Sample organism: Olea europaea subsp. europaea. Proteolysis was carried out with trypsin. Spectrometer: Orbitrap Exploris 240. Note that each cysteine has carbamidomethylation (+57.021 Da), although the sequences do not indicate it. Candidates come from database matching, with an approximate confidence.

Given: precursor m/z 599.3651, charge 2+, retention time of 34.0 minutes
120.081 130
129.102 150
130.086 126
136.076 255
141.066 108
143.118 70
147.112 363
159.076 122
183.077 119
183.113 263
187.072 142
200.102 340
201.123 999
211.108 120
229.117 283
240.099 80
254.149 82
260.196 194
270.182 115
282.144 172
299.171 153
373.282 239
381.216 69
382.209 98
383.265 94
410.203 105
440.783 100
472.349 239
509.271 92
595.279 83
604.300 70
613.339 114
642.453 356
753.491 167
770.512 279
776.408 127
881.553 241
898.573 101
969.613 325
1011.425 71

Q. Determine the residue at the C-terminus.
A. The residue is lysine (K).

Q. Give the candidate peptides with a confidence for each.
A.
- EVAQQGIVLLK [very high]

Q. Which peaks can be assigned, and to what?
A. 129.102 y1-H2O | 130.086 y1-NH3 | 147.112 y1 | 200.102 internal AQ | 201.123 a2 | 211.108 b2-H2O | 229.117 b2 | 260.196 y2 | 270.182 internal GIV | 282.144 b3-H2O | 299.171 internal VAQ | 373.282 y3 | 383.265 internal GIVL | 410.203 b4-H2O | 472.349 y4 | 595.279 b6-H2O | 642.453 y6 | 753.491 y7-NH3 | 770.512 y7 | 881.553 y8-NH3 | 898.573 y8 | 969.613 y9